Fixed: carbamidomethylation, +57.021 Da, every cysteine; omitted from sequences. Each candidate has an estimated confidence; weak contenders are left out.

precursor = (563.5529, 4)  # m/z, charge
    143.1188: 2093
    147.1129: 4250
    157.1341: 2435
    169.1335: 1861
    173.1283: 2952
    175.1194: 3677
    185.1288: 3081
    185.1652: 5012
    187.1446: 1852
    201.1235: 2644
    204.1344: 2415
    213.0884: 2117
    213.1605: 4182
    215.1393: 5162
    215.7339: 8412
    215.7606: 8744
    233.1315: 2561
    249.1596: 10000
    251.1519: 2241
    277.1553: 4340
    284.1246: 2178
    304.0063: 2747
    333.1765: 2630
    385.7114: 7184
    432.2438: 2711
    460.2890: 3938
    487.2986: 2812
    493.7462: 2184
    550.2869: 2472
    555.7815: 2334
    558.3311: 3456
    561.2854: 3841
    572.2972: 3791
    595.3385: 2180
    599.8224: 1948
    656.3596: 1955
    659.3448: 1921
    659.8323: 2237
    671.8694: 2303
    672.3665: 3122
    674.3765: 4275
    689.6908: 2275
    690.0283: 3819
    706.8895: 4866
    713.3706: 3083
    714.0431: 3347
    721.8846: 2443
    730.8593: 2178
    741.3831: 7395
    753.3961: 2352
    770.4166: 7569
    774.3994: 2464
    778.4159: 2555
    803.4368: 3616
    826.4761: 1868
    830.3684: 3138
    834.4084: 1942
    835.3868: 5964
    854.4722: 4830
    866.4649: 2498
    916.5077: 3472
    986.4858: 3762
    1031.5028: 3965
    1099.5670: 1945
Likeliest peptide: LAEQHRQIEETLAHFSLTK
Assignment confidence: 0.90
Matched intensity: 15% | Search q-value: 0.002 | From protein: hexokinase (HK1, A0A3Q1M0F0) | Protein positions: 541-559 | Precursor neutral mass: 2250.182 Da | Residues whose order the peaks leave open: E3-T11, A13-H14, F15-T18
Peak annotations:
    143.1188: 2093 <unassigned>
    147.1129: 4250 <y1>
    157.1341: 2435 <a2>
    169.1335: 1861 <unassigned>
    173.1283: 2952 <unassigned>
    175.1194: 3677 <unassigned>
    185.1288: 3081 <b2>
    185.1652: 5012 <unassigned>
    187.1446: 1852 <unassigned>
    201.1235: 2644 <unassigned>
    204.1344: 2415 <unassigned>
    213.0884: 2117 <unassigned>
    213.1605: 4182 <unassigned>
    215.1393: 5162 <unassigned>
    215.7339: 8412 <unassigned>
    215.7606: 8744 <unassigned>
    233.1315: 2561 <unassigned>
    249.1596: 10000 <unassigned>
    251.1519: 2241 <unassigned>
    277.1553: 4340 <unassigned>
    284.1246: 2178 <unassigned>
    304.0063: 2747 <unassigned>
    333.1765: 2630 <unassigned>
    385.7114: 7184 <unassigned>
    432.2438: 2711 <unassigned>
    460.2890: 3938 <unassigned>
    487.2986: 2812 <unassigned>
    493.7462: 2184 <unassigned>
    550.2869: 2472 <unassigned>
    555.7815: 2334 <unassigned>
    558.3311: 3456 <unassigned>
    561.2854: 3841 <b5-H2O>
    572.2972: 3791 <unassigned>
    595.3385: 2180 <y5>
    599.8224: 1948 <unassigned>
    656.3596: 1955 <unassigned>
    659.3448: 1921 <unassigned>
    659.8323: 2237 <b11-NH3^2+>
    671.8694: 2303 <unassigned>
    672.3665: 3122 <unassigned>
    674.3765: 4275 <unassigned>
    689.6908: 2275 <y17^3+>
    690.0283: 3819 <y17^3+ isotope>
    706.8895: 4866 <unassigned>
    713.3706: 3083 <y18^3+>
    714.0431: 3347 <unassigned>
    721.8846: 2443 <unassigned>
    730.8593: 2178 <unassigned>
    741.3831: 7395 <unassigned>
    753.3961: 2352 <unassigned>
    770.4166: 7569 <unassigned>
    774.3994: 2464 <unassigned>
    778.4159: 2555 <unassigned>
    803.4368: 3616 <y7>
    826.4761: 1868 <unassigned>
    830.3684: 3138 <unassigned>
    834.4084: 1942 <unassigned>
    835.3868: 5964 <unassigned>
    854.4722: 4830 <unassigned>
    866.4649: 2498 <unassigned>
    916.5077: 3472 <y8>
    986.4858: 3762 <unassigned>
    1031.5028: 3965 <unassigned>
    1099.5670: 1945 <unassigned>

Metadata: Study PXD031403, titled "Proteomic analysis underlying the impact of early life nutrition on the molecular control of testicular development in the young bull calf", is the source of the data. Sample organism: Bos taurus. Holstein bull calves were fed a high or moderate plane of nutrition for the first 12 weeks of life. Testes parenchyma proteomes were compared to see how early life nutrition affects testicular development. Experimental condition: material: testes parenchyma. Protease: trypsin. Tandem mass spectra were obtained on Q Exactive by means of HCD fragmentation.